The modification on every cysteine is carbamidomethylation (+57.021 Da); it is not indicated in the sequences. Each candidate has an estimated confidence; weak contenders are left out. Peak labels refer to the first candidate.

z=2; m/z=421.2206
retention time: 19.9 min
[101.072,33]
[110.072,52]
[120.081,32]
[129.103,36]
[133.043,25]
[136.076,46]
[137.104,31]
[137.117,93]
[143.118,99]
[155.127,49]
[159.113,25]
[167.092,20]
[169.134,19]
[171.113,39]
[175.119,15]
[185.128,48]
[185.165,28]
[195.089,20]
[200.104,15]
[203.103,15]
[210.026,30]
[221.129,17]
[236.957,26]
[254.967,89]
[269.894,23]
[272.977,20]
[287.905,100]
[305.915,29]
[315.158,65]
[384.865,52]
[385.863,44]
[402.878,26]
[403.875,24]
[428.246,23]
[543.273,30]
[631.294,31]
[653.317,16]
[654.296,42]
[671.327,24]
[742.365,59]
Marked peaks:
y1 +K(+8.01)	155.127
y2 +C	315.158
y3 +L	428.246
y4 +D	543.273
y5 +Q	671.327
y6 +A	742.365
b2 +VA	171.113
y1-H2O	137.117
y5-H2O	653.317
y5-NH3	654.296
a2	143.118
imm. Q	101.072
imm. C(cam)	133.043
Ranked matches:
  VAQDLCK(+8.01), 0.99
Modifications: a heavy SILAC label on K7
Formula: C28[13C]6H60N8[15N]2O12S
Theoretical neutral mass: 840.4255 Da
Matched intensity: 39%
Measured neutral mass: 840.427 Da
Residues the ladder does not order: none

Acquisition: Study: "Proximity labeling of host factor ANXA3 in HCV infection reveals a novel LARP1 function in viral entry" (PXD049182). The sample was digested using trypsin. Precursors were fragmented using HCD; instrument: Q Exactive.